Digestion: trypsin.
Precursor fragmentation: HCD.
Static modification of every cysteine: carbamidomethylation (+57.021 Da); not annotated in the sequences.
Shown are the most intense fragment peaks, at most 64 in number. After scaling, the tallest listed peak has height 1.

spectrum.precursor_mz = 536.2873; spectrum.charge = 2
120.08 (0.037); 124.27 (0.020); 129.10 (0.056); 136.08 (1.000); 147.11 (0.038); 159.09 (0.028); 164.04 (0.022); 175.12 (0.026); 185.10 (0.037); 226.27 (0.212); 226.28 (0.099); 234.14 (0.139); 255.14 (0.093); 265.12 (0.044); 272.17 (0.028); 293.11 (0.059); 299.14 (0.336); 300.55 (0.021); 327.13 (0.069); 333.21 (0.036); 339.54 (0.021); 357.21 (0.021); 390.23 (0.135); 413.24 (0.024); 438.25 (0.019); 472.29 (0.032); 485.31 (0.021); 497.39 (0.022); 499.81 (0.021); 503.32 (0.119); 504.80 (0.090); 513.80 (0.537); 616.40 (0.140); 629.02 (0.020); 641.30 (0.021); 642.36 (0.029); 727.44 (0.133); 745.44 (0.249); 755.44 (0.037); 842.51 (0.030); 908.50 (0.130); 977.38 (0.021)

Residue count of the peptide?
It has 9 residues.

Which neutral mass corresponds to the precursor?
In daltons, 1070.560, from (m/z − 1.00728) × 2.

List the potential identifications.
YYELLGVSK
Conf.: 99%
Alternative assignments: n/a

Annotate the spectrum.
y1-H2O = 129.10; imm. Y = 136.08; y1 = 147.11; y2 = 234.14; internal YE-CO = 265.12; internal YE = 293.11; a2 = 299.14; b2 = 327.13; y3 = 333.21; internal LGVS = 357.21; y4 = 390.23; internal ELLG = 413.24; y5-H2O = 485.31; y5 = 503.32; y6 = 616.40; y7-H2O = 727.44; y7 = 745.44; y8 = 908.50

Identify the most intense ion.
The ion imm. Y gives the peak at m/z 136.08; it corresponds to the immonium ion of tyrosine.

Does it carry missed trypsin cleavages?
Missed sites: 0.